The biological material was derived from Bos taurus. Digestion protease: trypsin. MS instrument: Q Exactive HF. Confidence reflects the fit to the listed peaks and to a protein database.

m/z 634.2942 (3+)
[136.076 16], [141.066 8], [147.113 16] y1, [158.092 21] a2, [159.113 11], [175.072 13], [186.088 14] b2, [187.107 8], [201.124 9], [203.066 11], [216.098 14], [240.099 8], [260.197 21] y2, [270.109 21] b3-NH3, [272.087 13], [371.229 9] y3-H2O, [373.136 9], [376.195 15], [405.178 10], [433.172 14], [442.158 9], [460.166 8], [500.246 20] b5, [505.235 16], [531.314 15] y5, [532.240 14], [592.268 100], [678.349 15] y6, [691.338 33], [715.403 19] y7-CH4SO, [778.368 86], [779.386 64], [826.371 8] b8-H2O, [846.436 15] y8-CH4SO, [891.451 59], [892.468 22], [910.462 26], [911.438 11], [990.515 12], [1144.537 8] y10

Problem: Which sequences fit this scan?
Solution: NATNVEQSFMTM[Oxidation]AAEIK (secure)
Probably co-isolated: DSSTSPGDYVLSVSENSR, charge 3, m/z 633.96; its peaks: 203.066 [b2], 376.195 [y3], 505.235 [y4], 592.268 [y5], 691.338 [y6], 778.368 [y7], 891.451 [y8], 990.515 [y9]